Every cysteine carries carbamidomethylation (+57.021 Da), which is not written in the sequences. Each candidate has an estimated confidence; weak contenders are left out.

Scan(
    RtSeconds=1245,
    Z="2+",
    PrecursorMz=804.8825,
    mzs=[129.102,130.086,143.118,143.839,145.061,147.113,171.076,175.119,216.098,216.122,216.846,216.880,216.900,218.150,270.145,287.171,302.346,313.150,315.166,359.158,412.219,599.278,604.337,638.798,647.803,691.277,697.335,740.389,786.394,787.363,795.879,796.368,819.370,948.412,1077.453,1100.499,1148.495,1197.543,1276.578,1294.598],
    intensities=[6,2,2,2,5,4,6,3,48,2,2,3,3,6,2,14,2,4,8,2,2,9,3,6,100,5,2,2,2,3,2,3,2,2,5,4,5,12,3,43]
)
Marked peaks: 129.10 y1-H2O | 130.09 y1-NH3 | 145.06 b2 | 147.11 y1 | 216.10 b3 | 218.15 y2 | 287.17 a4 | 315.17 b4 | 412.22 b5 | 599.28 y10++ | 604.34 y5 | 638.80 y11-H2O++ | 647.80 y11++ | 691.28 PPSYMD internal | 697.34 y12++ | 795.88 precursor-H2O++ | 796.37 precursor-NH3++ | 1100.50 y9 | 1197.54 y10 | 1276.58 y11-H2O | 1294.60 y11
Possible peptides:
#1 SGAVPPSYMDKEEAK: 0.99
Modifications: none | Formula: C69H109N17O25S | Calculated mass: 1607.7501 Da | Precursor error: +0.2 ppm | Matched intensity: 84% | Bonds covered: 8 of 14 | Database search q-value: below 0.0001 | Neutral mass: 1607.750 Da | Residues the ladder does not order: S1-G2, S7-D10, K11-E13

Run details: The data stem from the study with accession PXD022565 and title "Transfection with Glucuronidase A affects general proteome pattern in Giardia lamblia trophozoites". The biological material was derived from Giardia duodenalis assemblage B. Sample details: strain: WBC6; material: trophozoites; genotype: wild type (untransfected); medium: modified TYI-S-33. Digest: trypsin. Acquisition: HCD on Q Exactive HF.